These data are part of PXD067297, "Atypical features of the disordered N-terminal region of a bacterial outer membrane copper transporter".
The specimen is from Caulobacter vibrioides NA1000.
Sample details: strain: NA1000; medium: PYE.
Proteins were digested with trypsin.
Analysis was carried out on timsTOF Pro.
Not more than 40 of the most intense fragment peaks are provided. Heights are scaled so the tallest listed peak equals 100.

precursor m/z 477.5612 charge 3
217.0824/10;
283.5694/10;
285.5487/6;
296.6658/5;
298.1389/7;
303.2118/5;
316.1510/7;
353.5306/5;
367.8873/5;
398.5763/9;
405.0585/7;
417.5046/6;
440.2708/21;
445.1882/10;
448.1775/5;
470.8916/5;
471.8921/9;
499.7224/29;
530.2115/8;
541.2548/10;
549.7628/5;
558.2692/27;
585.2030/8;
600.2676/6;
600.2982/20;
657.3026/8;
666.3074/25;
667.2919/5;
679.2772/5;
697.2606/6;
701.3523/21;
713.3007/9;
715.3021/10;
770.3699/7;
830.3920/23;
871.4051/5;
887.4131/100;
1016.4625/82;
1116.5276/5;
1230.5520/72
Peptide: VTDVEGETC[+57.0215]HKR
Certainty: 0.99
Other contenders: nothing close
Modified residues: carbamidomethylation on C9
Theoretical neutral mass: 1429.6620 Da
Precursor mass error: -0.1 ppm
Explained intensity: 75%
Taxon: Caulobacter vibrioides
Neutral mass: 1429.662 Da
What each peak is:
217.0824/10 <internal TD>;
283.5694/10 <unknown>;
285.5487/6 <unknown>;
296.6658/5 <unknown>;
298.1389/7 <b(3)-H2O+>;
303.2118/5 <y(2)+>;
316.1510/7 <b(3)+>;
353.5306/5 <unknown>;
367.8873/5 <unknown>;
398.5763/9 <unknown>;
405.0585/7 <unknown>;
417.5046/6 <unknown>;
440.2708/21 <y(3)+>;
445.1882/10 <unknown>;
448.1775/5 <unknown>;
470.8916/5 <unknown>;
471.8921/9 <precursor-NH3+++>;
499.7224/29 <y(8)-H2O++>;
530.2115/8 <unknown>;
541.2548/10 <unknown>;
549.7628/5 <y(9)-NH3++>;
558.2692/27 <y(9)++>;
585.2030/8 <unknown>;
600.2676/6 <unknown>;
600.2982/20 <y(4)+>;
657.3026/8 <y(11)-H2O++>;
666.3074/25 <y(11)++>;
667.2919/5 <unknown>;
679.2772/5 <unknown>;
697.2606/6 <unknown>;
701.3523/21 <y(5)+>;
713.3007/9 <unknown>;
715.3021/10 <unknown>;
770.3699/7 <unknown>;
830.3920/23 <y(6)+>;
871.4051/5 <unknown>;
887.4131/100 <y(7)+>;
1016.4625/82 <y(8)+>;
1116.5276/5 <unknown>;
1230.5520/72 <y(10)+>